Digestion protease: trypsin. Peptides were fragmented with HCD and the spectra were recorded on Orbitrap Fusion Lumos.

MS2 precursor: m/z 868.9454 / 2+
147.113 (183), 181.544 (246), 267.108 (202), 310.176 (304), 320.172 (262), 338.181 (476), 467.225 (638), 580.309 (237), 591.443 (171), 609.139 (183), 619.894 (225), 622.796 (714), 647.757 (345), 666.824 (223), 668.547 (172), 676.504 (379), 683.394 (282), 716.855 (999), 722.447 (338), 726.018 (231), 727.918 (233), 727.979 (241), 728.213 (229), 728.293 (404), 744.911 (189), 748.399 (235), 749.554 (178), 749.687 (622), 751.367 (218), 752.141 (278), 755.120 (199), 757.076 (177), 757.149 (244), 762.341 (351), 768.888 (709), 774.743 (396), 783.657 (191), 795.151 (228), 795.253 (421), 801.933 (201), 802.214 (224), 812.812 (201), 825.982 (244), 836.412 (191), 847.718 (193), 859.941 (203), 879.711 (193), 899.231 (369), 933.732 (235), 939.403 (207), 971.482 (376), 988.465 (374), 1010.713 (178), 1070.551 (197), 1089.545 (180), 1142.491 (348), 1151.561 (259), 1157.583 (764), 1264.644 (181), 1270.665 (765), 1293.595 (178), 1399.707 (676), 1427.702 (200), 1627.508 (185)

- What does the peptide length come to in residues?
  Peptide length = 14 residues.

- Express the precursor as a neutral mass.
  Neutral mass = 2 × (m/z − 1.00728) = 1735.876 Da.

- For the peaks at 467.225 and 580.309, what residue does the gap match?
  The gap comes to 113.084. The residue that fits is leucine or isoleucine (L/I), residue mass 113.084.

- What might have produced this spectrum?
  SIHELSVEQQLYYK (near certain)

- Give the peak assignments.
  147.113 = y(1) | 310.176 = y(2) | 971.482 = y(7) | 1070.551 = y(8) | 1157.583 = y(9) | 1270.665 = y(10) | 1399.707 = y(11) | 768.888 = y(12)²⁺ | 338.181 = b(3) | 467.225 = b(4) | 580.309 = b(5) | 1151.561 = b(10) | 1264.644 = b(11) | 1427.702 = b(12) | 320.172 = b(3)-H2O | 748.399 = b(7)-H2O | 859.941 = precursor-H2O²⁺

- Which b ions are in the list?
  b3, b4, b5, b10, b11 and b12.

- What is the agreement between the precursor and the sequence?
  theoretical_mz=868.9463; error=-1.1 ppm.

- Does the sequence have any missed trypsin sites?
  No site was missed.

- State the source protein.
  Transcription initiation factor TFIID subunit 6 (TAF6, P49848), residues 212 to 225.